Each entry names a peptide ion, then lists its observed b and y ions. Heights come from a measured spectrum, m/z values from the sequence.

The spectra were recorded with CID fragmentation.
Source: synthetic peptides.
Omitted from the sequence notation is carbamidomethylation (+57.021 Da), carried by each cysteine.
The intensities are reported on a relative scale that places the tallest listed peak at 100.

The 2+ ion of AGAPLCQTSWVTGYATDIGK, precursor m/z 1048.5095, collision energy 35
317.22	3	y3
410.24	2	b5
432.25	3	y4
533.29	5	y5
570.27	4	b6
604.33	13	y6
698.33	4	b7
767.39	5	y7
799.38	4	b8
824.41	22	y8
843.89	3	y15^2
886.41	5	b9
925.46	41	y9
948.96	100	y17^2
984.48	18	y18^2
1012.99	5	y19^2
1024.53	29	y10
1072.49	7	b10
1171.56	15	b11
1210.61	27	y11
1272.60	7	b12
1297.64	22	y12
1329.63	4	b13
1398.69	18	y13
1492.69	10	b14
1526.75	8	y14
1563.73	5	b15
1664.77	4	b16
1686.78	10	y15
1779.80	7	b17
1892.88	11	b18
1949.91	3	b19

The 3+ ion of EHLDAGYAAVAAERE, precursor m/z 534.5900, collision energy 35
288.14	3	y5^2
337.68	12	y6^2
373.20	9	y7^2
393.67	2	b7^2
408.71	4	y8^2
429.19	19	b8^2
464.71	76	b9^2
490.25	3	y9^2
495.22	4	b4
504.24	49	y4
514.25	100	b10^2
549.76	41	b11^2
575.28	90	y5
585.28	3	b12^2
623.28	1	b6
674.35	27	y6
727.85	2	b14^2
736.86	12	y14^2
745.38	8	y7
786.34	6	b7
816.42	1	y8
857.38	11	b8
928.42	32	b9
1027.48	2	b10

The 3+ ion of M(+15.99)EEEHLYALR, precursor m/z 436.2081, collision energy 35
277.09	15	b2
288.20	15	y2
318.20	23	y5^2
336.62	23	b5^2
359.24	62	y3
386.73	15	y6^2
393.16	23	b6^2
406.13	15	b3
451.25	46	y7^2
515.77	100	y8^2
522.30	77	y4
580.29	46	y9^2
635.39	31	y5
672.23	23	b5

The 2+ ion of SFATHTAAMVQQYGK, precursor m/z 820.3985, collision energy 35
306.14	5	b3
367.20	21	y3
407.19	5	b4
459.71	3	b9^2
495.26	15	y4
498.25	10	y9^2
509.24	3	b10^2
544.25	23	b5
573.27	5	b11^2
617.31	44	y11^2
623.31	33	y5
637.30	5	b12^2
645.30	41	b6
667.83	33	y12^2
703.35	33	y13^2
716.34	26	b7
718.84	5	b13^2
722.38	38	y6
747.35	5	b14^2
776.88	10	y14^2
787.37	31	b8
853.42	41	y7
918.41	33	b9
924.46	69	y8
995.50	87	y9
1017.48	46	b10
1096.55	100	y10
1145.54	23	b11
1233.60	33	y11
1273.60	23	b12
1334.65	8	y12
1405.69	5	y13
1436.66	15	b13
1493.68	10	b14

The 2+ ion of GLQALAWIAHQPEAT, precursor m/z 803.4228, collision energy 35
299.17	2	b3
370.21	2	b4
417.20	9	y4
483.29	6	b5
526.76	1	y9^2
545.26	5	y5
554.33	13	b6
595.33	2	b11^2
643.85	3	b12^2
682.32	33	y6
708.38	33	b13^2
718.37	1	y13^2
740.41	16	b7
743.89	100	b14^2
753.35	16	y7
853.49	17	b8
866.44	15	y8
924.53	43	b9
1052.52	17	y9
1061.59	14	b10
1123.55	10	y10
1189.65	29	b11
1236.64	2	y11
1307.67	1	y12
1415.74	3	b13

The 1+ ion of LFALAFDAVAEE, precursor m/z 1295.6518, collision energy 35
516.32	4	b5
518.25	4	y5
633.27	3	y6
663.39	7	b6
778.41	10	b7
780.34	6	y7
849.45	31	b8
851.38	4	y8
948.52	94	b9
964.46	7	y9
1019.56	48	b10
1035.50	29	y10
1148.60	100	b11

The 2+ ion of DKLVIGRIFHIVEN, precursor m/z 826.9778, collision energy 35
244.13	1	b2
357.21	2	b3
361.17	2	y3
456.28	5	b4
474.26	3	y4
569.37	5	b5
590.35	14	b10^2
611.31	14	y5
626.39	3	b6
646.90	72	b11^2
648.87	3	y11^2
696.43	52	b12^2
705.42	6	y12^2
758.38	6	y6
760.95	100	b13^2
769.46	11	y13^2
782.49	5	b7
871.47	1	y7
895.57	10	b8
1027.57	3	y8
1042.64	25	b9
1084.59	11	y9
1179.70	14	b10
1197.67	10	y10
1292.78	13	b11
1296.74	4	y11
1391.85	5	b12
1409.83	1	y12

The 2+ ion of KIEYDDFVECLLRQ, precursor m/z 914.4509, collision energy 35
303.18	5	y2
371.23	5	b3
416.26	6	y3
459.25	1	y7^2
529.35	8	y4
534.29	4	b4
649.32	23	b5
650.28	4	b10^2
689.38	37	y5
729.34	2	y11^2
764.35	37	b6
818.42	51	y6
841.42	100	b13^2
850.40	14	y13^2
917.49	3	y7
1010.48	18	b8
1064.56	65	y8
1139.53	15	b9
1179.58	53	y9
1294.61	29	y10
1299.56	5	b10
1412.64	7	b11
1457.67	33	y11
1525.72	10	b12
1586.72	37	y12
1699.80	12	y13

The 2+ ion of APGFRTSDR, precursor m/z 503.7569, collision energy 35
175.12	44	y1
226.12	1	b3
290.15	2	y2
359.19	5	b7^2
373.19	1	b4
377.18	4	y3
391.20	5	y6^2
416.70	3	b8^2
419.71	21	y7^2
468.24	12	y8^2
478.23	10	y4
529.29	4	b5
630.34	2	b6
717.37	4	b7
832.39	100	b8
838.42	1	y7

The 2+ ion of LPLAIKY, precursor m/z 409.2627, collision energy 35
182.08	10	y1
211.14	14	b2
304.19	4	y5^2
310.18	5	y2
318.73	2	b6^2
324.23	5	b3
352.72	100	y6^2
395.27	15	b4
423.26	6	y3
494.30	13	y4
508.35	7	b5
607.38	31	y5
636.44	12	b6
704.43	15	y6